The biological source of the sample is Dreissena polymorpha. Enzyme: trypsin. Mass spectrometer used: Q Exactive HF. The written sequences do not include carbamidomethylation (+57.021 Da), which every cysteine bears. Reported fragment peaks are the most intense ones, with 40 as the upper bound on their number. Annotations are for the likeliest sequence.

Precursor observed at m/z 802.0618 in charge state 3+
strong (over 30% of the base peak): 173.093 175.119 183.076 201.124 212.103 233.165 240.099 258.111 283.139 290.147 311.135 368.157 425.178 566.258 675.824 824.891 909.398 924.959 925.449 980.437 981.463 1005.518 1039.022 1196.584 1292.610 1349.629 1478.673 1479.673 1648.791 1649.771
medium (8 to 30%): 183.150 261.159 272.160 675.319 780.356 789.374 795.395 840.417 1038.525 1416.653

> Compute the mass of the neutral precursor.
Mass (neutral) 2403.164 Da, computed as (m/z − 1.00728) × 3.

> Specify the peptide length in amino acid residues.
24 amino acid residues.

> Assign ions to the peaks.
mz,ion
1349.629,y12
566.258,y4
183.076,b2-H2O
175.119,y1
425.178,b6-H2O
173.093,a2
980.437,y8
1479.673,y13 isotope
1292.610,y11
1478.673,y13
368.157,b5-H2O
824.891,y15 2+
1039.022,y20 2+ isotope
290.147,y2
909.398,y7
1648.791,y15
924.959,y17 2+
311.135,b4-H2O
201.124,int(LS)
240.099,b3-H2O
258.111,b3
675.319,y12 2+
789.374,y14 2+
1038.525,y20 2+
780.356,y6
272.160,int(SIA)

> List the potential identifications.
* EAGAGGLSIAVEGPSKAEVDFEDR: 0.99

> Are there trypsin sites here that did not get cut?
1 skipped, after K16.

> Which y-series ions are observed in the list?
y1, y2, y4, y6, y7, y8, y11, y12, y13, y14, y15, y17 and y20.

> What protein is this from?
Uncharacterized protein (DPMN_118122, A0A9D4JN80), residues 3460 to 3483.